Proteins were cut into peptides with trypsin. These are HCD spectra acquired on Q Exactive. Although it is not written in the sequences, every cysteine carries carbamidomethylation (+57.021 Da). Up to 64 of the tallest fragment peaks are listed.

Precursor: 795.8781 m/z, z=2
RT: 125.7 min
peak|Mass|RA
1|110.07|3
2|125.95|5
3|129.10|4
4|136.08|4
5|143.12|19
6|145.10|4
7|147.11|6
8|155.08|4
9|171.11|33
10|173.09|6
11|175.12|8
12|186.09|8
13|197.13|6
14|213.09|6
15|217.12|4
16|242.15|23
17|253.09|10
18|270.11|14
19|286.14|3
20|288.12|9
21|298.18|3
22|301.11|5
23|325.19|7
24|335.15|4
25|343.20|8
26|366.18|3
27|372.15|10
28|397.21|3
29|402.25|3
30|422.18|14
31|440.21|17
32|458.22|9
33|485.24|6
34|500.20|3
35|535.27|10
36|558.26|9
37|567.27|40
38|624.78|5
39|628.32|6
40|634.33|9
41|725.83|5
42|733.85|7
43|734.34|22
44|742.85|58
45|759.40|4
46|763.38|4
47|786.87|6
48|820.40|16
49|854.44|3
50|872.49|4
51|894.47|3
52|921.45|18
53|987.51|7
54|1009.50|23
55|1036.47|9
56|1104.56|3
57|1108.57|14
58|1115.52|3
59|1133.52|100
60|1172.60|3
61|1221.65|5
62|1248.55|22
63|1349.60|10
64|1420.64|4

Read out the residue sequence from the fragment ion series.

Precursor m/z = 795.8781, charge = 2+, neutral mass = 1589.742 Da.

In the y series, reading runs from the C-terminus and begins at water plus a proton (19.018):
y1 175.12: +156.10 = R
y2 335.15: +160.03 = C(+57.02)
y3 422.18: +87.03 = S
y4 535.27: +113.09 = L/I
y5 634.33: +99.06 = V
y6 763.38: +129.05 = E
y7 820.40: +57.02 = G
y8 921.45: +101.05 = T
y9 1036.47: +115.02 = D
y10 1133.52: +97.05 = P
y11 1248.55: +115.03 = D
y12 1349.60: +101.05 = T
y13 1420.64: +71.04 = A
Intact peptide (MH+) less the final y ion: 170.11 = a gap (could be A + V, or G + L/I, in either order)

b series, N-terminal residue first, counted from a proton (1.007):
b2 171.11: +170.10 = a gap (could be A + V, or G + L/I, in either order)
b3 242.15: +71.04 = A
b4 343.20: +101.05 = T
b5 458.22: +115.02 = D

That gives [170.10]ATDPDTGEVLSCR; these steps do not settle the rest. Read L as L or I.

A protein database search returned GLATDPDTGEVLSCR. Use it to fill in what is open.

170.10: GL, 170.106 by calculation
Calculated mass 1589.736 Da; observed 1589.742 Da.

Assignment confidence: high
Peaks accounted for:
143.12: a2
145.10: internal-AT-CO
155.08: internal-AT-H2O
171.11: b2
173.09: internal-AT
175.12: y1
213.09: internal-DP
242.15: b3
270.11: internal-ATD-H2O
286.14: internal-GEV
288.12: internal-ATD
325.19: b4-H2O
335.15: y2
343.20: b4
422.18: y3
440.21: b5-H2O
458.22: b5
500.20: internal-PDTGE
535.27: y4
558.26: y10-H2O^2
567.27: y10^2
624.78: y11^2
634.33: y5
763.38: y6
786.87: p-H2O^2
820.40: y7
921.45: y8
1036.47: y9
1115.52: y10-H2O
1133.52: y10
1248.55: y11
1349.60: y12
1420.64: y13